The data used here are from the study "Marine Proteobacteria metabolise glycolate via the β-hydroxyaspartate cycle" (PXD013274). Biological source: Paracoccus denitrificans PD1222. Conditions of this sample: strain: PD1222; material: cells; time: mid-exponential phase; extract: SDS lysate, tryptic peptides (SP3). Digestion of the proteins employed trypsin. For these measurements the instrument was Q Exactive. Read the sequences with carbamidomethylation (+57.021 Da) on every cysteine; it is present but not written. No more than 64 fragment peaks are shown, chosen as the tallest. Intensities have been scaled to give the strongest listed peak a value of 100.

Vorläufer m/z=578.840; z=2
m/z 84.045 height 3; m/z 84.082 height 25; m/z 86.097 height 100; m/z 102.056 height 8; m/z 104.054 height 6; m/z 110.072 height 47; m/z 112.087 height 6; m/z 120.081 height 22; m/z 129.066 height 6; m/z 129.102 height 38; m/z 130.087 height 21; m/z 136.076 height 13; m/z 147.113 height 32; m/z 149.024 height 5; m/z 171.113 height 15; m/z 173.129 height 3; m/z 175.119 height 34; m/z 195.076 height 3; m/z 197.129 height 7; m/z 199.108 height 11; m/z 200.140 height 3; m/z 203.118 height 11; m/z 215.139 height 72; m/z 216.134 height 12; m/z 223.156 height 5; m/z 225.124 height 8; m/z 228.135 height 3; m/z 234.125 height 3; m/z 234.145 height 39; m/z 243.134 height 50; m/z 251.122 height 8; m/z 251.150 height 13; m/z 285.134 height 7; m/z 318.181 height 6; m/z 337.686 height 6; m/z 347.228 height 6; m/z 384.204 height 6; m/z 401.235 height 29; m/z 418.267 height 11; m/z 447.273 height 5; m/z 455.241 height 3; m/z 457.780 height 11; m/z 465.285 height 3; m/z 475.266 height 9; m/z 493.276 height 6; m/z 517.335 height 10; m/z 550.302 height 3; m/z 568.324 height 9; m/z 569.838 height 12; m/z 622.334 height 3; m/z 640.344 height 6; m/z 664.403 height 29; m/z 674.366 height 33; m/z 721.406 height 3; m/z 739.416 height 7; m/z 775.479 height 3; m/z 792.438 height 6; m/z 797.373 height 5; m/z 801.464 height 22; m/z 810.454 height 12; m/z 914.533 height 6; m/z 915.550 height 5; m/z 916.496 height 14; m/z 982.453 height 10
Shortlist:
1. EILHFVALSK (prob. 99%)
Modifications: none | Molecular formula: C55H89N13O14 | Taxon: Paracoccus denitrificans | Residues the ladder does not order: E1-I2
Ions assigned: [(84.045, "imm(E-H2O)"), (84.082, "imm(K-NH3)"), (86.097, "imm(L/I)"), (102.056, "a1"), (110.072, "imm(H)"), (120.081, "imm(F)"), (129.102, "y1-H2O"), (130.087, "y1-NH3"), (147.113, "y1"), (171.113, "int VA"), (215.139, "a2"), (216.134, "y2-H2O"), (223.156, "int LH-CO"), (225.124, "b2-H2O"), (234.145, "y2"), (243.134, "b2"), (251.150, "int LH"), (285.134, "int HF"), (318.181, "int FVA"), (347.228, "y3"), (384.204, "int HFV"), (401.235, "y7++"), (418.267, "y4"), (455.241, "int HFVA"), (457.780, "y8++"), (465.285, "a4"), (475.266, "b4-H2O"), (493.276, "b4"), (517.335, "y5"), (569.838, "precursor-H2O++"), (622.334, "b5-H2O"), (640.344, "b5"), (664.403, "y6"), (721.406, "b6-H2O"), (739.416, "b6"), (792.438, "b7-H2O"), (801.464, "y7"), (810.454, "b7")]